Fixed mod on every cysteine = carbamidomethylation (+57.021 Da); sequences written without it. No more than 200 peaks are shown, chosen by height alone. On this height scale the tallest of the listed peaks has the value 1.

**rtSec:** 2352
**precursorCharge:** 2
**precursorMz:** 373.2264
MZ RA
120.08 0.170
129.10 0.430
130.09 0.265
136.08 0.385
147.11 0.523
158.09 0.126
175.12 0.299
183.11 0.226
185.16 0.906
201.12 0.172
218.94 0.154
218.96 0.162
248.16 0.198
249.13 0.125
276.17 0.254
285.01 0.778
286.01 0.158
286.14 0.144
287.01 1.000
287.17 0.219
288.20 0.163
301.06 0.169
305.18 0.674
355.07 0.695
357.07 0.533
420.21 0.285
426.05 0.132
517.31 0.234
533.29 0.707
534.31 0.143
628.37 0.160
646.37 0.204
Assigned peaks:
- 129.10: y1-H2O
- 130.09: y1-NH3
- 147.11: y1
- 185.16: a2
- 201.12: y4-NH3^2
- 287.17: y3-H2O
- 305.18: y3
- 533.29: y5
- 628.37: y6-H2O
- 646.37: y6
Sequence: VLDLASK, weak, 40%; or VILDGTK, very weak, 35%
The fragments do not clearly separate these candidates.

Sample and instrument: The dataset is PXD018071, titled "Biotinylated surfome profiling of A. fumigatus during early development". Material from Aspergillus fumigatus CEA10 was analysed. Conditions of this sample: strain: CEA10; extract: SDS buffer extract. Digestion: trypsin. Instrument | Q Exactive HF.